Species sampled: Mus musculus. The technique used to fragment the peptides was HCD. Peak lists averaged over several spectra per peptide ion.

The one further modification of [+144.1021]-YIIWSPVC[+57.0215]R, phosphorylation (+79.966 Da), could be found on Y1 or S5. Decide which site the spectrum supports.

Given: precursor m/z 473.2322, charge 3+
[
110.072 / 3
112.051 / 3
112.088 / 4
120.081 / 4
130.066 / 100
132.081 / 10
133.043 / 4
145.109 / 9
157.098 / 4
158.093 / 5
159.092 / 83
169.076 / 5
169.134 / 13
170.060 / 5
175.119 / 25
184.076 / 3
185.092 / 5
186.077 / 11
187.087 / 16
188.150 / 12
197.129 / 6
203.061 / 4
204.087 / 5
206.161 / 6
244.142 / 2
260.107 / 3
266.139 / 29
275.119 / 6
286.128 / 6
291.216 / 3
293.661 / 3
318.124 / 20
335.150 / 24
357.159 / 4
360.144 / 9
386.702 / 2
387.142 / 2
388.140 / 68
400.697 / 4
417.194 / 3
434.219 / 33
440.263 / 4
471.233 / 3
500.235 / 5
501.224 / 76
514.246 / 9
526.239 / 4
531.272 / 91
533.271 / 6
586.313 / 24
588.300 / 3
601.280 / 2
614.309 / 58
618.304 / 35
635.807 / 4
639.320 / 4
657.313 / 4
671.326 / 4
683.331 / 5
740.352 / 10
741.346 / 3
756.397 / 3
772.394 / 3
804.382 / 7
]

The signal assigned to b1 at 388.140, b2 at 501.224 and b3 at 614.309 is compatible with Y1 and not with S5. The site is Y1: [+144.1021]-Y[+79.9663]IIWSPVC[+57.0215]R.

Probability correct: 99%
Fragment assignments:
112.09	imm(R-NH3)
133.04	imm(C(cam))
145.11	whole tag
157.10	int SP-CO
158.09	y1-NH3
159.09	imm(W)
169.13	int PV-CO
175.12	y1
185.09	int SP
197.13	int PV
260.11	int VC[+57.0215]
266.14	y4++
318.12	y2-NH3
335.15	y2
357.16	int PVC[+57.0215]
360.14	a1
388.14	b1
417.19	y3-NH3
434.22	y3
501.22	b2
514.25	y4-NH3
531.27	y4
586.31	a3
601.28	y5-NH3
614.31	b3
618.30	y5
804.38	y6